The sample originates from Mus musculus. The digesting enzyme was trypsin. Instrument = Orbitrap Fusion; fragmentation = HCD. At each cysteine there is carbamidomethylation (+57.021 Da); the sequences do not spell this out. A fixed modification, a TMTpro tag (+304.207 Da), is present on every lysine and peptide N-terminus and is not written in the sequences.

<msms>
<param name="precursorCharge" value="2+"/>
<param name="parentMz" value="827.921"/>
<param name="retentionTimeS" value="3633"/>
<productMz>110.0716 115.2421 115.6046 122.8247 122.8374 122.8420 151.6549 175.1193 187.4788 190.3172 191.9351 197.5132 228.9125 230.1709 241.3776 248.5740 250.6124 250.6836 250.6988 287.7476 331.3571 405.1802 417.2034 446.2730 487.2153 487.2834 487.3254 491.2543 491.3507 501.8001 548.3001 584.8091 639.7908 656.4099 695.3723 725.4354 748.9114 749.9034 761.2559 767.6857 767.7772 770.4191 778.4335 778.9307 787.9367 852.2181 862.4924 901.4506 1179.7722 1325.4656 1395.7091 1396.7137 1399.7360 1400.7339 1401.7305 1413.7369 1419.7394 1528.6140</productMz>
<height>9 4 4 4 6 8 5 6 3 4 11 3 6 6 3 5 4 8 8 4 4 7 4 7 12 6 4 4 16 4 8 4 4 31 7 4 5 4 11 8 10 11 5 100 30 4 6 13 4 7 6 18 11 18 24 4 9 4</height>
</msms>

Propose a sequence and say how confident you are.
#1 NEFHS[Phospho]PIGLTR (secure)

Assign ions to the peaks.
778.9307 -> precursor-H3PO4^2, 656.4099 -> y6, 901.4506 -> b5-H3PO4, 110.0716 -> imm(H), 548.3001 -> b2, 446.2730 -> y4, 695.3723 -> b3, 862.4924 -> y8-H3PO4, 175.1193 -> y1, 584.8091 -> b8-H3PO4^2, 725.4354 -> y7-H3PO4

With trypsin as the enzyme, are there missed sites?
The peptide contains none.

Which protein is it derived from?
Myocyte-specific enhancer factor 2C (Mef2c, Q8CFN5), residues 442 to 452.

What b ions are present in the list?
b2 and b3.